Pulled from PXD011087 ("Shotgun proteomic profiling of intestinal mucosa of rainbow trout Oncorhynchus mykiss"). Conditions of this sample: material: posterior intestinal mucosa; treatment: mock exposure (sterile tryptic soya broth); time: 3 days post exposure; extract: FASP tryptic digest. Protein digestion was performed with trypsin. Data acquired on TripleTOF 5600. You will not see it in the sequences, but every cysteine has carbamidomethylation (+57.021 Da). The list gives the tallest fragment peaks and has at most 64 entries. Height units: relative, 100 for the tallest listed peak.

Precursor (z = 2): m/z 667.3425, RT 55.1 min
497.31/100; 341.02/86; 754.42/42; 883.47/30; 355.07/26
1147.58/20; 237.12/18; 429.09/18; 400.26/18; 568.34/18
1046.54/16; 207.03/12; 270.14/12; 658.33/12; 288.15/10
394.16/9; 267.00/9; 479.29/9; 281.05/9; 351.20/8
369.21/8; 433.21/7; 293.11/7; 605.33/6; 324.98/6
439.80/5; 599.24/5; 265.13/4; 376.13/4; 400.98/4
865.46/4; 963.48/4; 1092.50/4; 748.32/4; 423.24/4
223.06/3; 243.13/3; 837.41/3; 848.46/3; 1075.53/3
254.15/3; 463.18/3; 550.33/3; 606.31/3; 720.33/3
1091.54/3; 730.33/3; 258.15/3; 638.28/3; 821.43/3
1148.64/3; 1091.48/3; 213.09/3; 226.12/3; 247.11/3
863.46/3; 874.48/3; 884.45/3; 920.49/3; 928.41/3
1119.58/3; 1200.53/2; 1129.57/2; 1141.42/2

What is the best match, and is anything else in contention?
SVTYEWAPPGVK
Confidence in the match: very high

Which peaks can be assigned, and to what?
254.15 internal-PGV; 270.14 b3-H2O; 288.15 b3; 351.20 internal-PPGV; 369.21 y7-NH3^2; 394.16 internal-TYE; 400.26 y4; 433.21 b4-H2O; 497.31 y5; 568.34 y6; 658.33 precursor-H2O^2; 748.32 b6-H2O; 754.42 y7; 865.46 y8-H2O; 883.47 y8; 1046.54 y9; 1129.57 y10-H2O; 1147.58 y10

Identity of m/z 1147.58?
m/z 1147.58 corresponds to y10, i.e. the last 10 residues (TYEWAPPGVK), charge 1+.

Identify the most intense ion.
That's y5 at m/z 497.31, in other words the last 5 residues (PPGVK), charge 1+.

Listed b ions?
b3.

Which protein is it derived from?
Testin (A0A8K9UZG5), residues 242 to 253; the same sequence is also encoded elsewhere (other genes: 3).